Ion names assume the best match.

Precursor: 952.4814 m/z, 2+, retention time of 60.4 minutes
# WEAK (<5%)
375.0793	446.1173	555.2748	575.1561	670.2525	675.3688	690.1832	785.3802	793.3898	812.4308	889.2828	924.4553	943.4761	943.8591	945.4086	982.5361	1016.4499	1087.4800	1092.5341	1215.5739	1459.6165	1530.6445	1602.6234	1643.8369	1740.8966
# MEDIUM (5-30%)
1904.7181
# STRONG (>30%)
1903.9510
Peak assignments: 793.3898 y9, 1092.5341 y12 +GIE, 1643.8369 y17, 1740.8966 y18 +P, 675.3688 b6, 812.4308 b7 +H, 982.5361 b9 +GI, 943.4761 prec-H2O²⁺, 1903.9510 prec
Peptide call: YPTVTIHGIEGGFSGPGSK - 90%
PTMs: none
Chemical formula: C86H130N22O27
Theoretical neutral mass: 1902.9476 Da
Backbone bonds with an ion: 6 of 18
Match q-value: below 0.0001
Residues the ladder does not order: T3-I6, G8-I9, G11-K19

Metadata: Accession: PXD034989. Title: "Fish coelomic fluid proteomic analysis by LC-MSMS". Proteins were digested with trypsin. Which instrument? timsTOF Pro.